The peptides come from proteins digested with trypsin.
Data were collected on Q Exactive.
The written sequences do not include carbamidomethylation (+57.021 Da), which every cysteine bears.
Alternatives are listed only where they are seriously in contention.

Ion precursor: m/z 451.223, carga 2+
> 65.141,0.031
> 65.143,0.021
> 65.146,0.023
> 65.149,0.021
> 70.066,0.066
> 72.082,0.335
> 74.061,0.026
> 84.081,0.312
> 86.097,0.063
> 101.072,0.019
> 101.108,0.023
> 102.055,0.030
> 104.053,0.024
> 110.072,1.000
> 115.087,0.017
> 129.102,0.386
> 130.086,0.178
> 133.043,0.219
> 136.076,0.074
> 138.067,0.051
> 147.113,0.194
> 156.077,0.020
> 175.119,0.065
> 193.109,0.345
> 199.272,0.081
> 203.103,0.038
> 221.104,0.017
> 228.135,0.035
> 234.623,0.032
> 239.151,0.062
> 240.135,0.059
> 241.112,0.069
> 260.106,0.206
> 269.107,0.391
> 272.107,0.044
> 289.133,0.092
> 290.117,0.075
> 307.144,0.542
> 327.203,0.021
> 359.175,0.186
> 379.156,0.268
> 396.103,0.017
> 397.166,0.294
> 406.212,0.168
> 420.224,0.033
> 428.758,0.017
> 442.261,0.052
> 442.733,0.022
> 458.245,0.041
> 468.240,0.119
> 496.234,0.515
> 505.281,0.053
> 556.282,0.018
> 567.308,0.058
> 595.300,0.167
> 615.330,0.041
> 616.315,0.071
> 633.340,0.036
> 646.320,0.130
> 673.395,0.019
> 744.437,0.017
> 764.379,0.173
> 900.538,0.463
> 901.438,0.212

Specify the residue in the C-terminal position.
Lysine (K)

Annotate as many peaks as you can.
{"147.113": "y1", "307.144": "y2", "406.212": "y3", "505.281": "y4", "633.340": "y5", "764.379": "y6", "269.107": "b2", "397.166": "b3", "496.234": "b4", "595.300": "b5", "129.102": "y1-H2O", "130.086": "y1-NH3", "289.133": "y2-H2O", "290.117": "y2-NH3", "616.315": "y5-NH3", "379.156": "b3-H2O", "241.112": "a2", "468.240": "a4", "567.308": "a5", "901.438": "precursor", "228.135": "internal-QV", "260.106": "internal-MQ", "327.203": "internal-QVV", "359.175": "internal-MQV", "458.245": "internal-MQVV", "72.082": "Imm-V", "84.081": "Imm-K-NH3", "101.072": "Imm-Q", "101.108": "Imm-K", "104.053": "Imm-M", "110.072": "Imm-H", "133.043": "Imm-C(cam)"}

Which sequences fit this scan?
HMQVVCK
ID confidence: confident, 99%